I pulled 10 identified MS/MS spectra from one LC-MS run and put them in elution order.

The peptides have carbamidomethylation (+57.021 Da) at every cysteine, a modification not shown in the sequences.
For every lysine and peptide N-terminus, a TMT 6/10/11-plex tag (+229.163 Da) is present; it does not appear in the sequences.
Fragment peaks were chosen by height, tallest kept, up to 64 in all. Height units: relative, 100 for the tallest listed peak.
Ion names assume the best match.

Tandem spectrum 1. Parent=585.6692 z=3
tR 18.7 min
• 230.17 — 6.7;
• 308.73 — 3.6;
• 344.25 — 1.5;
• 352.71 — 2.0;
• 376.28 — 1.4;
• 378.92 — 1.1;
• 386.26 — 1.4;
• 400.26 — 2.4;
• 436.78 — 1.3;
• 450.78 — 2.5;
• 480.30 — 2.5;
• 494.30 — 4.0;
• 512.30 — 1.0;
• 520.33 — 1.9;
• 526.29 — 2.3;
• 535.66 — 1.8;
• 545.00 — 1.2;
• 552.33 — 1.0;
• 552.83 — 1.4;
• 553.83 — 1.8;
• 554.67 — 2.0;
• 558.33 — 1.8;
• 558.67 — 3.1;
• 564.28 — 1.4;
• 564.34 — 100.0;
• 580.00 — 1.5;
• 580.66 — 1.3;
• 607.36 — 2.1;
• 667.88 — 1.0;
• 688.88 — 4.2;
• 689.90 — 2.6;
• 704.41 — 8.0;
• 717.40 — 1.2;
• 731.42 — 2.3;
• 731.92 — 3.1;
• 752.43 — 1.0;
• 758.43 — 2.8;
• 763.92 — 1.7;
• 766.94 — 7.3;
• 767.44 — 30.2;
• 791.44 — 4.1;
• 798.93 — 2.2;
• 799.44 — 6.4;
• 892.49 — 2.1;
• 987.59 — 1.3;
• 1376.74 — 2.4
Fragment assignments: 376.28 y1, 520.33 y3, 607.36 y4, 704.41 y5, 352.71 y5²⁺, 791.44 y6, 892.49 y7, 689.90 y9²⁺, 526.29 b5²⁺, 987.59 b5-CH4SO, 564.34 parent-CH4SO³⁺, 230.17 tag ion
Matches:
1. M[Oxidation]KETSPSGSK: fairly confident, 90%
Modified residues: oxidation on M1 | Elemental formula: C66[13C]12H134N15[15N]3O24S | Explained intensity: 56% | Organism: Felis catus

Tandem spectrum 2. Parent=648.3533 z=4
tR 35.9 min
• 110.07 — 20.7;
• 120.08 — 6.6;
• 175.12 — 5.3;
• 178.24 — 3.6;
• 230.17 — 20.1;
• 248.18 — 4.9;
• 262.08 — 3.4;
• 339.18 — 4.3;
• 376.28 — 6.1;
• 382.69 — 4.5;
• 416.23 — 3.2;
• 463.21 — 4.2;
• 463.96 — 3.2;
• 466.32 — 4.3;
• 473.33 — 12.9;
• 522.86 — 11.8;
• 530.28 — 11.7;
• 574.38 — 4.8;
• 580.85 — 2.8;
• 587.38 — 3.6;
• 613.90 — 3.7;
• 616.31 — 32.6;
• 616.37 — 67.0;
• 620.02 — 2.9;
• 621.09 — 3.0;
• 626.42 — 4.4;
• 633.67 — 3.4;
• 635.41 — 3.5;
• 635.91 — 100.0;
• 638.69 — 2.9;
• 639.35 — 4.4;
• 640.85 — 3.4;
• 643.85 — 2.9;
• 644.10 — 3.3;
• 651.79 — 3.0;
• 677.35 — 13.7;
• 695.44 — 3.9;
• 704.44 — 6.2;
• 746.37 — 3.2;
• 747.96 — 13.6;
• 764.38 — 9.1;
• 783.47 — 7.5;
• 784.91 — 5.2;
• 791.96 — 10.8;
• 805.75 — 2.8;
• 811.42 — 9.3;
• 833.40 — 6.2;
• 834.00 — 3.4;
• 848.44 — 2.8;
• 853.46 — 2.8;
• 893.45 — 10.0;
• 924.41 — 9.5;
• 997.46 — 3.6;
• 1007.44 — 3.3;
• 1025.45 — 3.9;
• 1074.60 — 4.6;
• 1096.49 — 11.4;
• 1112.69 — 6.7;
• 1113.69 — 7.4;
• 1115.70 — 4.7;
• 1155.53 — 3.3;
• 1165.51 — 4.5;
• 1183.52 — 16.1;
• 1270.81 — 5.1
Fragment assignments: 376.28 y1, 473.33 y2, 574.38 y3, 466.32 y4²⁺, 522.86 y5²⁺, 587.38 y6²⁺, 1270.81 y7, 635.91 y7²⁺, 704.44 y8²⁺, 747.96 y9²⁺, 783.47 y10²⁺, 834.00 y11²⁺, 638.69 y13³⁺, 416.23 b2, 530.28 b3, 677.35 b4, 764.38 b5, 924.41 b6, 1025.45 b7, 1096.49 b8, 1183.52 b9, 695.44 y8-H2O²⁺, 746.37 b5-H2O, 1007.44 b7-H2O, 1165.51 b9-H2O, 651.79 b10-H2O²⁺, 997.46 a7, 1155.53 a9, 643.85 parent-H2O⁴⁺, 644.10 parent-NH3⁴⁺, 262.08 int CT, 110.07 immonium H, 120.08 immonium F, 230.17 tag ion
Matches:
1. GENFSCTASHPELKTPK: confident, 99%
Modified residues: only the fixed ones | Elemental formula: C105[13C]12H187N26[15N]3O34S | Explained intensity: 59%

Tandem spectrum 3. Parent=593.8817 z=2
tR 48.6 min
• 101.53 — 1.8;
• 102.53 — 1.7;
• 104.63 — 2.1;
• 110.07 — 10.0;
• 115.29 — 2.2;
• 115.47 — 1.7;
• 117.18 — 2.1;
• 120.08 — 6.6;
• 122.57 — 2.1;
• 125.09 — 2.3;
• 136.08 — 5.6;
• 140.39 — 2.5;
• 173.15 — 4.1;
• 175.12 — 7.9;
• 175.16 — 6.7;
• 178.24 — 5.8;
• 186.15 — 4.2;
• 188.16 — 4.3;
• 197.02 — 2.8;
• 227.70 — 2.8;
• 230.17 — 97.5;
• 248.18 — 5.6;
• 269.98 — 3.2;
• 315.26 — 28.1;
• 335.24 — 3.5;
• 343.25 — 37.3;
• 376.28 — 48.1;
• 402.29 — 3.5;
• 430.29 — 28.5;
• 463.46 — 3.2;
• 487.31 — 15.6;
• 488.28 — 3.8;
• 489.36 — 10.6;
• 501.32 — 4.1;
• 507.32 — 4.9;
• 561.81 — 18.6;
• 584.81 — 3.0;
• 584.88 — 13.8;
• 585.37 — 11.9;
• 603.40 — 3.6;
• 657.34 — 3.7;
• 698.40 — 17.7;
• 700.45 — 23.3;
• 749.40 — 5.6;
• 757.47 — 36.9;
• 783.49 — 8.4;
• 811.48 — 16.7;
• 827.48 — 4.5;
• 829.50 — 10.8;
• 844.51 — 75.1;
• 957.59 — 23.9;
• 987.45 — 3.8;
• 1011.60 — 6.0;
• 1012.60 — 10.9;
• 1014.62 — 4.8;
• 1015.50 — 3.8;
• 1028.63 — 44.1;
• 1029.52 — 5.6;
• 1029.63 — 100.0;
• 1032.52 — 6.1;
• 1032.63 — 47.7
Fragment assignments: 376.28 y1, 489.36 y2, 603.40 y3, 700.45 y4, 757.47 y5, 844.51 y6, 343.25 b1, 430.29 b2, 487.31 b3, 698.40 b5, 811.48 b6, 827.48 y6-NH3, 315.26 a1, 402.29 a2, 783.49 a6, 584.88 parent-H2O²⁺, 585.37 parent-NH3²⁺, 230.17 tag ion
Matches:
1. LSGPNLK: confident, 99%
Modified residues: only the fixed ones | Elemental formula: C48[13C]8H97N11[15N]2O14 | Explained intensity: 54% | Organism: Felis catus

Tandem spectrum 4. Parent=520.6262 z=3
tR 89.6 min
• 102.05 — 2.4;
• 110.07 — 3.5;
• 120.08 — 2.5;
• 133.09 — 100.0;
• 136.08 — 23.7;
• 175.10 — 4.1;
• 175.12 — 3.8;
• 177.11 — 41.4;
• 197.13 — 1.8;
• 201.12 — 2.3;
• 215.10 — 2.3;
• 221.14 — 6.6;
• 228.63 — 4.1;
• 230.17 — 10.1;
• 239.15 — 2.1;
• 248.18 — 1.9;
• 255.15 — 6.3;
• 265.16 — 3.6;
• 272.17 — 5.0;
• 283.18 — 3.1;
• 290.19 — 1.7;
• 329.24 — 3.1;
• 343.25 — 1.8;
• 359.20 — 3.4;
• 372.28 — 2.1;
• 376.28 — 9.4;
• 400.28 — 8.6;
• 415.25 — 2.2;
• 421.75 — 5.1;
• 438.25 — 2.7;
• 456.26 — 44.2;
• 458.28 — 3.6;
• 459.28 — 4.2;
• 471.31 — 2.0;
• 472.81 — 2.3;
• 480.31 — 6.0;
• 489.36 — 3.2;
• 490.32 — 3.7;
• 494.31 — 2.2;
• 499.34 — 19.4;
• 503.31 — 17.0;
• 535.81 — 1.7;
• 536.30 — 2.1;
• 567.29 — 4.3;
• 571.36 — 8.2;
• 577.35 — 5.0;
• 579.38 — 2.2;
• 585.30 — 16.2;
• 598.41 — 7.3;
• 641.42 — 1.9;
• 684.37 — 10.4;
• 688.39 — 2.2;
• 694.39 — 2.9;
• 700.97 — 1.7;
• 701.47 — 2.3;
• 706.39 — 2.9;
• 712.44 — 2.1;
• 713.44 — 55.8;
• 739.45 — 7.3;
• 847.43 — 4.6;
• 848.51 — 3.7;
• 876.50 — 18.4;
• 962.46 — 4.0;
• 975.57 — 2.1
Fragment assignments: 175.12 y1, 272.17 y2, 359.20 y3, 456.26 y4, 228.63 y4²⁺, 585.30 y5, 684.37 y6, 847.43 y7, 962.46 y8, 329.24 b1, 400.28 b2, 499.34 b3, 598.41 b4, 713.44 b5, 876.50 b6, 975.57 b7, 255.15 y2-NH3, 438.25 y4-H2O, 567.29 y5-H2O, 372.28 a2, 848.51 a6, 215.10 int VD, 102.05 immonium E, 136.08 immonium Y, 230.17 tag ion
Matches:
1. VAVVDYVEPSPR: confident, 99%
Modified residues: only the fixed ones | Elemental formula: C68[13C]4H115N16[15N]O21 | Explained intensity: 49% | Organism: Felis catus

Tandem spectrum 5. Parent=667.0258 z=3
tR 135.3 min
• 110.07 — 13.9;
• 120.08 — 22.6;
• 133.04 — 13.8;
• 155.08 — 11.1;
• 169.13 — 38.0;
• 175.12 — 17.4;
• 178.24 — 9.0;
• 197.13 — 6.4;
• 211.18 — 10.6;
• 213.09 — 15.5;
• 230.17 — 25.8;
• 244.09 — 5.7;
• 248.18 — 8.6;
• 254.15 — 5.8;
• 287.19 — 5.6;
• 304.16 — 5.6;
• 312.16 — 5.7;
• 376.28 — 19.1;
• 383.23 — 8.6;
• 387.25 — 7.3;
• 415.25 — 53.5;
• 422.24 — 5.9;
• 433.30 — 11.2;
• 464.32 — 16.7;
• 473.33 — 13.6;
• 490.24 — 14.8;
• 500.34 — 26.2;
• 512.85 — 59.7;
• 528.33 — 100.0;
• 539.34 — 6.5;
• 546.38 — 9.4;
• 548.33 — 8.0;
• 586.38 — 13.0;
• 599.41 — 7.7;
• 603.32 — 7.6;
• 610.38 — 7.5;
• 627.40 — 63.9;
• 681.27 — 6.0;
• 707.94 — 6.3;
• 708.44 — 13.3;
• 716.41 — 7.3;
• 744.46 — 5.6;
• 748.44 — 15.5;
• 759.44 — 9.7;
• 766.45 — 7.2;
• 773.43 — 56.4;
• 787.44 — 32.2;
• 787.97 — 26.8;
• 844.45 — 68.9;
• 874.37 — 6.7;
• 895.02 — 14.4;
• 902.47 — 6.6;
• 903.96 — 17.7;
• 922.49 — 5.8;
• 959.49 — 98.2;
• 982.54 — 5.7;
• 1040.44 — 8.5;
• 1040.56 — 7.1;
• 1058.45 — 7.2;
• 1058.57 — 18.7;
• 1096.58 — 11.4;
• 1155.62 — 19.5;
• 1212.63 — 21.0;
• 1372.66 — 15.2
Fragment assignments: 175.12 y1, 304.16 y2, 490.24 y3, 603.32 y4, 716.41 y5, 773.43 y6, 902.47 y7, 959.49 y8, 1058.57 y9, 1155.62 y10, 1212.63 y11, 1372.66 y12, 287.19 b1, 415.25 b2, 528.33 b3, 627.40 b4, 787.44 b5, 844.45 b6, 610.38 b4-NH3, 387.25 a2, 500.34 a3, 599.41 a4, 759.44 a5, 155.08 int GP, 169.13 int PV-CO, 197.13 int PV, 244.09 int GEG, 254.15 int GPV, 133.04 immonium C(cam), 230.17 tag ion
Matches:
1. GQLVCGPVGEGLLWER: confident, 99%
Modified residues: only the fixed ones | Elemental formula: C86[13C]4H144N23[15N]O25S | Explained intensity: 65% | Organism: Felis catus

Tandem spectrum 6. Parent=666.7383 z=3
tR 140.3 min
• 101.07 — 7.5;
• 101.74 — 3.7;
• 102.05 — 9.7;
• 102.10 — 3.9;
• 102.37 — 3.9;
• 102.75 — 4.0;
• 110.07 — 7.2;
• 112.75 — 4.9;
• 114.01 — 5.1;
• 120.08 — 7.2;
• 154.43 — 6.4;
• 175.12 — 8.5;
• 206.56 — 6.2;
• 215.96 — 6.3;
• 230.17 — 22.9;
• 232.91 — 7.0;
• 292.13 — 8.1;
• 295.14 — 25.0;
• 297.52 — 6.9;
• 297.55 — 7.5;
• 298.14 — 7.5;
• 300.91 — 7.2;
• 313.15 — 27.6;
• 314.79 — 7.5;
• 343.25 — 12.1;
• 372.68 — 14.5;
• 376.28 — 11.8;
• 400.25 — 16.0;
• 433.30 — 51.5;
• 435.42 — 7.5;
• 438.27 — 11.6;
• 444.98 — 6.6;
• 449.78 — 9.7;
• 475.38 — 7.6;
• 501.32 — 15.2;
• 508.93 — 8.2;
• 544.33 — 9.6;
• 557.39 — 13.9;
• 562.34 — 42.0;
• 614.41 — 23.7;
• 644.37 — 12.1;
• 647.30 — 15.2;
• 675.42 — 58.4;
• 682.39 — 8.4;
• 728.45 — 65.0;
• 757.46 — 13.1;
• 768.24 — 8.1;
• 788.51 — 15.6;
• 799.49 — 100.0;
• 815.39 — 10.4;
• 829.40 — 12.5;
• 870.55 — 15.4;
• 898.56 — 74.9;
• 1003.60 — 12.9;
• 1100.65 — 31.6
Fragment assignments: 376.28 y1, 433.30 y2, 562.34 y3, 675.42 y4, 788.51 y5, 1003.60 y7, 1100.65 y8, 343.25 b1, 501.32 b3, 614.41 b4, 728.45 b5, 799.49 b6, 898.56 b7, 544.33 y3-H2O, 449.78 y6-H2O²⁺, 295.14 int PSQ-H2O, 313.15 int PSQ, 101.07 immonium Q, 102.05 immonium E, 230.17 tag ion
Matches:
1. LTGLNAVPSQILEGK: confident, 99%
Modified residues: only the fixed ones | Elemental formula: C84[13C]8H158N20[15N]2O26 | Explained intensity: 68% | Organism: Felis catus
Likely interfering peptide: ACADPAAGSVILLENLR, 3+, precursor 667.03. Ions: 175.12 y1, 644.37 y5, 647.30 b4, 757.46 y6, 815.39 b6

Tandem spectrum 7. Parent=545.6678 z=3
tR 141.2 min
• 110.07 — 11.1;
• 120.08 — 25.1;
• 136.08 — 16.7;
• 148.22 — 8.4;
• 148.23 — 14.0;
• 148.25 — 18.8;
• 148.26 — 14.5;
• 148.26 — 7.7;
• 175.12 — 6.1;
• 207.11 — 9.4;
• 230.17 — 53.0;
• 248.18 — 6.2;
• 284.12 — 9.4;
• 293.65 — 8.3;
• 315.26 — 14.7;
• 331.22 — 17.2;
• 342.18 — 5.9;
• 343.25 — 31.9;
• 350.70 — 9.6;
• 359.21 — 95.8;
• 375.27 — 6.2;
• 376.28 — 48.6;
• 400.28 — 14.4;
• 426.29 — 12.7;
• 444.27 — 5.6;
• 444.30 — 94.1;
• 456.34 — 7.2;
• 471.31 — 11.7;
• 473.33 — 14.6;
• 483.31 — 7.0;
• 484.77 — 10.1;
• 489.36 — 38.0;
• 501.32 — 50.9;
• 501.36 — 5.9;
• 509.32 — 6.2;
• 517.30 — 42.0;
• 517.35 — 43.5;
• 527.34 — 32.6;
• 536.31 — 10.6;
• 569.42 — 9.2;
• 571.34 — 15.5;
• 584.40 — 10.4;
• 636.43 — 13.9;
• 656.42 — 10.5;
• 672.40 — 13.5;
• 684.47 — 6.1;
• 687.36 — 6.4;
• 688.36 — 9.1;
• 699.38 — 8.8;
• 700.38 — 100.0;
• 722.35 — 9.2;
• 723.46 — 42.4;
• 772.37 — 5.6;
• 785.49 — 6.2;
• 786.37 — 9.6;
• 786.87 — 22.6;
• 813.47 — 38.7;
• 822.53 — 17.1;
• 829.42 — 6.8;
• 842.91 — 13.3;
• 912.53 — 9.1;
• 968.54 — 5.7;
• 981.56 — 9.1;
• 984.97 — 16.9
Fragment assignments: 376.28 y1, 489.36 y2, 636.43 y3, 723.46 y4, 822.53 y5, 343.25 b1, 400.28 b2, 571.34 b4, 700.38 b5, 813.47 b6, 912.53 b7, 981.56 b8-H2O, 315.26 a1, 120.08 immonium F, 230.17 tag ion
Matches:
1. LGGNEIVSFLK: confident, 99%
Modified residues: only the fixed ones | Elemental formula: C70[13C]8H129N15[15N]2O20 | Explained intensity: 37% | Organism: Felis catus

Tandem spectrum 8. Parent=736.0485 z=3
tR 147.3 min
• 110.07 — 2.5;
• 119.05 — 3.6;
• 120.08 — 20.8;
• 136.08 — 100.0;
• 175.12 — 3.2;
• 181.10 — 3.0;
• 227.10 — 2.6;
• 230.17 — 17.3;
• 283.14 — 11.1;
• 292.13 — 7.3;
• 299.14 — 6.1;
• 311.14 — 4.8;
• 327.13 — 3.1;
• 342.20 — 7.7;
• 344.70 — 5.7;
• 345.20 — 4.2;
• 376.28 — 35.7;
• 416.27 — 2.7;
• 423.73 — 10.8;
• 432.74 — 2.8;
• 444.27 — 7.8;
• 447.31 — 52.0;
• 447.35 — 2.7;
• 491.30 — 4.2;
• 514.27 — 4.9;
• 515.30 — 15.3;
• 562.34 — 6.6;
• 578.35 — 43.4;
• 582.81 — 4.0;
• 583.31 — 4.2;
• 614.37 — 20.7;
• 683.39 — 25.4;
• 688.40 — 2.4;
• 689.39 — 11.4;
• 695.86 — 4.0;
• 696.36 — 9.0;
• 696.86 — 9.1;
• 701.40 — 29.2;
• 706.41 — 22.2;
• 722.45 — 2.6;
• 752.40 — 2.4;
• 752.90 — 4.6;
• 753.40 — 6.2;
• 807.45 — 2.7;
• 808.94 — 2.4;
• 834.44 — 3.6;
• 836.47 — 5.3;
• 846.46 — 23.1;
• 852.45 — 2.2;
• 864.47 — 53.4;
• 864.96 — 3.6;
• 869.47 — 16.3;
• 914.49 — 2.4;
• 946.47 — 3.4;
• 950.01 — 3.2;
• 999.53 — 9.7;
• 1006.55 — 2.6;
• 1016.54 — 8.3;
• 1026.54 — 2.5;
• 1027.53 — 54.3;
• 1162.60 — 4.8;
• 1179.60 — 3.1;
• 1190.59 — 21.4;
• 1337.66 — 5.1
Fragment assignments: 376.28 y1, 447.31 y2, 578.35 y3, 706.41 y4, 869.47 y5, 1016.54 y6, 1179.60 y7, 345.20 b1, 444.27 b2, 515.30 b3, 614.37 b4, 701.40 b5, 864.47 b6, 1027.53 b7, 1190.59 b8, 1337.66 b9, 688.40 y4-H2O, 689.39 y4-NH3, 852.45 y5-NH3, 683.39 b5-H2O, 846.46 b6-H2O, 416.27 a2, 836.47 a6, 999.53 a7, 1162.60 a8, 283.14 int YF-CO, 292.13 int YQ, 299.14 int YY-CO, 311.14 int YF, 327.13 int YY, 120.08 immonium F, 136.08 immonium Y, 230.17 tag ion
Matches:
1. DVAVSYYYFYQMAK: confident, 99%
Modified residues: only the fixed ones | Elemental formula: C100[13C]8H154N18[15N]2O27S | Explained intensity: 83% | Organism: Felis catus

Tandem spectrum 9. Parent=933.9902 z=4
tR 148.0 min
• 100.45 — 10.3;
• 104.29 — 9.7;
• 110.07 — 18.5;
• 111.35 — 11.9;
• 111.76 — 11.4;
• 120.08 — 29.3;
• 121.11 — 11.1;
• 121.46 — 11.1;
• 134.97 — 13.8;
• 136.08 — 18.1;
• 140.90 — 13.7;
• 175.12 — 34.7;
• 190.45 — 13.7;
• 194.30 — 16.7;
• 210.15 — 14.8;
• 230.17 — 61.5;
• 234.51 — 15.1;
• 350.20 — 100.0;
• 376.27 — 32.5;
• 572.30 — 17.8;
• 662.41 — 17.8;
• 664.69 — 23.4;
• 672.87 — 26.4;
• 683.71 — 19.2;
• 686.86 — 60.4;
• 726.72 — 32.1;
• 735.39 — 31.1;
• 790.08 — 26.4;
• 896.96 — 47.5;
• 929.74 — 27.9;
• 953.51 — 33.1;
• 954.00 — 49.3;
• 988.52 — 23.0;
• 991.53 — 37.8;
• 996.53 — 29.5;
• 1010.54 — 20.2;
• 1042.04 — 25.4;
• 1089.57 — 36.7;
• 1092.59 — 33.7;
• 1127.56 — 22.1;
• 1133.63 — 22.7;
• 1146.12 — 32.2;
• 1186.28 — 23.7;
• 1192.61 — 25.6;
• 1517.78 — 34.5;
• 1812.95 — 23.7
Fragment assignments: 175.12 y1, 350.20 y6²⁺, 1042.04 y18²⁺, 790.08 y20³⁺, 996.53 b12²⁺, 664.69 b12³⁺, 1089.57 b13²⁺, 726.72 b13³⁺, 1146.12 b14²⁺, 1517.78 b21²⁺, 929.74 parent-NH3⁴⁺, 136.08 immonium Y, 230.17 tag ion
Matches:
1. KYDEELEERLVEWIIVQCGADVGRPDR: fairly confident, 90%
Modified residues: only the fixed ones | Elemental formula: C158[13C]8H264N42[15N]2O51S | Explained intensity: 39% | Organism: Felis catus

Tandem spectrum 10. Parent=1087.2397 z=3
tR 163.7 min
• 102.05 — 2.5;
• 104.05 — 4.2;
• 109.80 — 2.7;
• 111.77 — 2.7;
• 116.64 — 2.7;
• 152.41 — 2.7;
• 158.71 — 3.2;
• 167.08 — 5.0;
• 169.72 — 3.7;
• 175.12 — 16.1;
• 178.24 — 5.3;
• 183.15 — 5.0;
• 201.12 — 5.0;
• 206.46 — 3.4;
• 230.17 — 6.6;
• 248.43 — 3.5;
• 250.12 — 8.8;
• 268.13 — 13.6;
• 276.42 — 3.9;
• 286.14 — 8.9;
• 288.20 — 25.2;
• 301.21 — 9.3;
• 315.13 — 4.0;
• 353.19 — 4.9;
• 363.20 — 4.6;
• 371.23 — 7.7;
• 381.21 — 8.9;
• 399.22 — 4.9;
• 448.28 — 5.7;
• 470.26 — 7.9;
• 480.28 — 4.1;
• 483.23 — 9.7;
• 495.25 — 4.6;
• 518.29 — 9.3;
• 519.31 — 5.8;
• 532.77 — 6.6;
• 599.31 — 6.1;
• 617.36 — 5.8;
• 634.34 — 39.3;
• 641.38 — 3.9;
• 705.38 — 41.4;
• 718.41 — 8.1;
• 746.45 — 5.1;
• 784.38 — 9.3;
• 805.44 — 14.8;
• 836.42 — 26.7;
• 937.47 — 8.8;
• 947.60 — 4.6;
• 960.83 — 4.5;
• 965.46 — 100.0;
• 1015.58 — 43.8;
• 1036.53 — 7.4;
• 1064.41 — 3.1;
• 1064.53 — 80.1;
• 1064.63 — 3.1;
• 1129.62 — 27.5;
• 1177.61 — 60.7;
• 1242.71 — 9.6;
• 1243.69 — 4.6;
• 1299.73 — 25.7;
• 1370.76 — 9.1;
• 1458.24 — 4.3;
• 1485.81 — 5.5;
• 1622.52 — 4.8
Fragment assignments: 175.12 y1, 288.20 y2, 518.29 y4, 617.36 y5, 718.41 y6, 805.44 y7, 1015.58 y9, 1129.62 y10, 1242.71 y11, 1299.73 y12, 1370.76 y13, 301.21 b1, 448.28 b2, 519.31 b3, 634.34 b4, 705.38 b5, 836.42 b6, 965.46 b7, 1064.53 b8, 1177.61 b9, 1036.53 a8, 201.12 int IS, 268.13 int PST-H2O, 286.14 int PST, 315.13 int AEN, 399.22 int IPST, 470.26 int PSTLA, 599.31 int PSTLAE, 102.05 immonium E, 104.05 immonium M, 230.17 tag ion
Matches:
1. AFADAMEVIPSTLAENAGLNPISTVTELR: confident, 99%
Modified residues: only the fixed ones | Elemental formula: C140[13C]4H236N35[15N]O47S | Explained intensity: 79% | Organism: Felis catus

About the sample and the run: The sample originates from Felis catus. The study profiles metabolic reprogramming in the kidneys of domestic cats with spontaneous chronic kidney disease, comparing healthy controls, early-stage (IRIS 1/2) and late-stage (IRIS 3/4) CKD. Renal cortex and medulla proteomes were measured with TMT 6-plex multiplexing, with pooled reference channels in every set, alongside serum metabolomics and tissue RNA-seq. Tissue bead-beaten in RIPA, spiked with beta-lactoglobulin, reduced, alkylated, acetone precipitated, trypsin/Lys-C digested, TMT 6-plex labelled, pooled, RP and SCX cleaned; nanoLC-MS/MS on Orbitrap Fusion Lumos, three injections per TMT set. Conditions of this sample: material: kidney medulla. The proteins underwent trypsin digestion. Run on Orbitrap Fusion Lumos.